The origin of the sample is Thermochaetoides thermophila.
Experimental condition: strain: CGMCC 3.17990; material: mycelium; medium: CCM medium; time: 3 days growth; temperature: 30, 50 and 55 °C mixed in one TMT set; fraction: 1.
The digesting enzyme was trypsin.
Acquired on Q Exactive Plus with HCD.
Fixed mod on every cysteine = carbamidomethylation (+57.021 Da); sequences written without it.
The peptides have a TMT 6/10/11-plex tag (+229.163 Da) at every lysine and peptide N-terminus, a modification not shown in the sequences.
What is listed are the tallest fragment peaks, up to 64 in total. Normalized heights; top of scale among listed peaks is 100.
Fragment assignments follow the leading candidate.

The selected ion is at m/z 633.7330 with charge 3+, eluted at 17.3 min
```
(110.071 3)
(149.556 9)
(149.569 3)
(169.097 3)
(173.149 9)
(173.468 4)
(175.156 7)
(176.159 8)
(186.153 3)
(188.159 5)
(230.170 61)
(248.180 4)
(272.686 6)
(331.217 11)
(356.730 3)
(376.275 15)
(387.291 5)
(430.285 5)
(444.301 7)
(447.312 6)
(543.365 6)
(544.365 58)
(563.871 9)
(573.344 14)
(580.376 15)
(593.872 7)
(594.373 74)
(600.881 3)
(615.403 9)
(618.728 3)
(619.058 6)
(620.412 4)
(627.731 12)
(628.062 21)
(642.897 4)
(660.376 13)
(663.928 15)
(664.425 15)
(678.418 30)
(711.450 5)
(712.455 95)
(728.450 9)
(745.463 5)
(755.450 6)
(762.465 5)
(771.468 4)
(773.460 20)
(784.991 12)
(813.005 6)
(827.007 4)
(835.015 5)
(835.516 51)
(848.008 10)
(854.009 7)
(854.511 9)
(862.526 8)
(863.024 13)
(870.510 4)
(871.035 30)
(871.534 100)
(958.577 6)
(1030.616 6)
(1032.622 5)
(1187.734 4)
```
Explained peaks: no assignments
Best match: unidentified
Measured neutral mass: 1898.177 Da